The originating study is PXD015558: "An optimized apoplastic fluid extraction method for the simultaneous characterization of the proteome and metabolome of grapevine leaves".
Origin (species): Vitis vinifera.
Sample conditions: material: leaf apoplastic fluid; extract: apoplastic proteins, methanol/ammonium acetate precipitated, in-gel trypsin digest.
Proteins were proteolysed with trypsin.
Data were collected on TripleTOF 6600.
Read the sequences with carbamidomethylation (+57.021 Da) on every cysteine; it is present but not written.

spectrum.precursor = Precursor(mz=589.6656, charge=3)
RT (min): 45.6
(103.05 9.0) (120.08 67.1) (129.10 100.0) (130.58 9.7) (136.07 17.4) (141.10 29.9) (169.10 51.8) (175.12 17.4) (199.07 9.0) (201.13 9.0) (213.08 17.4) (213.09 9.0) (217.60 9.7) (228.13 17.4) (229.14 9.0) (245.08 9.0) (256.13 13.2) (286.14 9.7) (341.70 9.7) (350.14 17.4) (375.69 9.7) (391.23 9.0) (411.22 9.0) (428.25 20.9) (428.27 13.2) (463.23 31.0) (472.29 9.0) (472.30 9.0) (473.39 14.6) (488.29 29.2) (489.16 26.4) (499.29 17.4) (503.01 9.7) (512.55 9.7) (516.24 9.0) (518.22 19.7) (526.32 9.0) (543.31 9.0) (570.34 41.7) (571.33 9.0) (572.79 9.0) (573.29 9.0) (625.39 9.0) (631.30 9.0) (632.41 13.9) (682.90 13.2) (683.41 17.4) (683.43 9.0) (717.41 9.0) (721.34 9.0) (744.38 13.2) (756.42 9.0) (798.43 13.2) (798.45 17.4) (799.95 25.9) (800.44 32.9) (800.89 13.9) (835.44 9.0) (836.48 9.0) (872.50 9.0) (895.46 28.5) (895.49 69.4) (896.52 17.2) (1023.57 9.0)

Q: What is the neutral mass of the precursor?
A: 1765.975 Da, calculated as (m/z − 1.00728) × 3.

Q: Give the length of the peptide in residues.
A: Residue count: 17.

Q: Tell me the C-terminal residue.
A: Arginine, symbol R.

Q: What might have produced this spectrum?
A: PASFDLLKPDIAAPGVR (firm)

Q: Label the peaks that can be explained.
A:
175.12: y1
428.25: y4
499.29: y5
570.34: y6
683.41: y7
798.45: y8
895.49: y9
1023.57: y10
625.39: y12(2+)
682.90: y13(2+)
756.42: y14(2+)
799.95: y15(2+)
835.44: y16(2+)
169.10: b2
256.13: b3
518.22: b5
631.30: b6
744.38: b7
872.50: b8
411.22: y4-NH3
141.10: a2
228.13: a3
213.08: internal-PD
120.08: Imm-F

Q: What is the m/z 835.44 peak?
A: m/z 835.44 represents y16(2+), namely the last 16 residues (ASFDLLKPDIAAPGVR), charge 2+.